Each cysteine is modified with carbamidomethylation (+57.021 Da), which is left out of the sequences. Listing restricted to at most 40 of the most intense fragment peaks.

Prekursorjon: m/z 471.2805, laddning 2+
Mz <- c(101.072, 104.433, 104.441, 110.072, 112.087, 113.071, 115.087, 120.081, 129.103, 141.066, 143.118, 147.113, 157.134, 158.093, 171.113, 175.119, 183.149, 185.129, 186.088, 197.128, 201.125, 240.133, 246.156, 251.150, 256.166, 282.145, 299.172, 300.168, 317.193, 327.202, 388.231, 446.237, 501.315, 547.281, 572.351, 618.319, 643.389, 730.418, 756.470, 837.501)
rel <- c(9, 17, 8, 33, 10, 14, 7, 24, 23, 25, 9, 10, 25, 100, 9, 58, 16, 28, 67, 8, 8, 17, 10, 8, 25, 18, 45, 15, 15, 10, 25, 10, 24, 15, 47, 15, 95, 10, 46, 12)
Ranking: {"NALAALAAAR": "99%"}
Chemical formula: C40H72N14O12; Monoisotopic mass: 940.5454 Da; Intensity explained: 68%; Bonds covered: 8 of 9; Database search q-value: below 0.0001; Protein match: UDP-N-acetylmuramate--L-alanyl-gamma-D-glutamyl-meso-2,6-diaminoheptandioate ligase (mpl, A0ABR4RHU3); Species: Bordetella bronchiseptica
Peaks accounted for: {"y1": 175.119, "y2": 246.156, "y3": 317.193, "y4": 388.231, "y5": 501.315, "y6": 572.351, "y7": 643.389, "y8": 756.470, "b2": 186.088, "b3": 299.172, "y3-NH3": 300.168, "b3-NH3": 282.145, "a2": 158.093, "AL-CO internal": 157.134, "AL internal": 185.129, "ALA internal": 256.166, "ALAA internal": 327.202, "Imm-R-NH3": 112.087}

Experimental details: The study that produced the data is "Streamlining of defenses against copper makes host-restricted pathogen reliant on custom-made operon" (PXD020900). The origin of the sample is Bordetella bronchiseptica. Digestion protease: trypsin. The experiment used Q Exactive as its mass spectrometer.